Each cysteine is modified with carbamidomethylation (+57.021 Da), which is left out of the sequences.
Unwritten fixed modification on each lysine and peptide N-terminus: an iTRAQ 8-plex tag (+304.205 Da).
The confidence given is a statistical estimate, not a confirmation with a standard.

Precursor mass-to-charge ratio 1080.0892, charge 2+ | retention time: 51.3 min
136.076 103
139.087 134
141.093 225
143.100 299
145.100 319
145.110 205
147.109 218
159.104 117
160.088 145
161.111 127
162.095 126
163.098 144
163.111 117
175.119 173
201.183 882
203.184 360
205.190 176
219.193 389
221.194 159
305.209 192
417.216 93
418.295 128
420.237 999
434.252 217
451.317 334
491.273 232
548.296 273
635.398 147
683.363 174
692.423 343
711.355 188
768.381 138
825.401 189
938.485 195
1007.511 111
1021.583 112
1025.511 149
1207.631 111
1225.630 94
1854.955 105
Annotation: y1 +K = 451.317; y3 +PS = 635.398; y4 +G = 692.423; y7 +SIE = 1021.583; b1 +D = 420.237; b2 +A = 491.273; b3 +G = 548.296; b4 +Y = 711.355; b5 +G = 768.381; b6 +G = 825.401; b7 +L = 938.485; b8 +S = 1025.511; b10 +LS = 1225.630; b8-H2O = 1007.511; b10-H2O = 1207.631; a4 = 683.363; Y immonium = 136.076; whole tag = 305.209
Interpretation: DAGYGGLSLSIEGPSK - 99%
Mods: only the fixed ones; Elemental formula: C81[13C]14H155N23[15N]2O31; Mass error: -4.3 ppm; Backbone bonds with an ion: 13 of 15; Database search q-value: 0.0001; Species: Homo sapiens; Neutral mass: 2158.164 Da; Order not fixed by the main ion series: I11-E12, P14-S15

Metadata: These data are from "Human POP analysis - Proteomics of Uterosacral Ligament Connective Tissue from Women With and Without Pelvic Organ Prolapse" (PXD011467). Organism: Homo sapiens. Sample details: material: uterosacral ligament connective tissue. Digestion was done with trypsin. The data come from Q Exactive.